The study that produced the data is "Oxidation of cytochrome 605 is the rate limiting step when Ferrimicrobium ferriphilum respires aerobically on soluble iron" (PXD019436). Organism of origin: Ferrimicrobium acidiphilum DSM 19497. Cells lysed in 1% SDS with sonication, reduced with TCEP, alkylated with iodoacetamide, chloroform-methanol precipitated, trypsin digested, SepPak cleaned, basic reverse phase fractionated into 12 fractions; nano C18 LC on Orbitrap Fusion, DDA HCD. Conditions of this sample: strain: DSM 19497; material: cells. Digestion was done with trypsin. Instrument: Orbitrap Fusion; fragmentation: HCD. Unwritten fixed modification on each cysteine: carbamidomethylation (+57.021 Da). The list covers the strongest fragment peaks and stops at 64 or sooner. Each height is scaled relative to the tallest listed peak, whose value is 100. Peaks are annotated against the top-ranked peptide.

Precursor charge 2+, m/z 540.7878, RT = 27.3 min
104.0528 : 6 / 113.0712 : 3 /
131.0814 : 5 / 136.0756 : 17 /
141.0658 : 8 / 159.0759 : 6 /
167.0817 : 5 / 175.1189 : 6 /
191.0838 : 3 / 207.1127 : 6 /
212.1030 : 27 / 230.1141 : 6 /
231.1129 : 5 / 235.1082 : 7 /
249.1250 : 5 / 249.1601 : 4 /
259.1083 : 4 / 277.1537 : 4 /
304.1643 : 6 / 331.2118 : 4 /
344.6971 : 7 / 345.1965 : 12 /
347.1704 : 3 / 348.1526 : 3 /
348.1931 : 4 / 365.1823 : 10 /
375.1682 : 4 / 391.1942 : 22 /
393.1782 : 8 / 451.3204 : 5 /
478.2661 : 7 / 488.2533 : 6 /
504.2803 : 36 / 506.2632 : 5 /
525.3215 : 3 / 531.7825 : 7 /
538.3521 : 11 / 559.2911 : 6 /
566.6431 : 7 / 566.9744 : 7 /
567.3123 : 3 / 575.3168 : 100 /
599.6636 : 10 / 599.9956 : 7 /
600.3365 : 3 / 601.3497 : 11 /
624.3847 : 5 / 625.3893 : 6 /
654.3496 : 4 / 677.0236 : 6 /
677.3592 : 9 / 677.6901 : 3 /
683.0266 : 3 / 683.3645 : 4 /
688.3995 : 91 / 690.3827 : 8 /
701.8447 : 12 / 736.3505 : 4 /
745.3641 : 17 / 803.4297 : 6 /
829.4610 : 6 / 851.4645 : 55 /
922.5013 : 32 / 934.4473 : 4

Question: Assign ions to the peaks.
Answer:
ion	m/z
y1+	175.1189
y2+	304.1643
y3+	391.1942
y4+	504.2803
y5+	575.3168
y6+	688.3995
y7+	851.4645
y8+	922.5013
b2+	159.0759
b3+	230.1141
b4+	393.1782
b5+	506.2632
b7+	690.3827
b2-H2O+	141.0658
b3-H2O+	212.1030
b4-H2O+	375.1682
b5-H2O+	488.2533
b6-H2O+	559.2911
a2+	131.0814
a4+	365.1823
a5+	478.2661
prec-H2O++	531.7825
internal-AY-CO	207.1127
internal-AY	235.1082
internal-YL-CO	249.1601
internal-YL	277.1537
internal-AYL	348.1931
Imm-Y	136.0756

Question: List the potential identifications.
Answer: GTAYLALSER, confident, 99%

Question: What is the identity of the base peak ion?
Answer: It is y5+ at m/z 575.3168: the last 5 residues (ALSER), charge 1+.

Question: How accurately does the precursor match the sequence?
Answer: The m/z calculates to 540.7878, so the error is -0.1 ppm.

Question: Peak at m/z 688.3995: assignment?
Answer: Identity of m/z 688.3995: y6+ - the last 6 residues (LALSER), charge 1+.

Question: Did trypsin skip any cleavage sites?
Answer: No, none.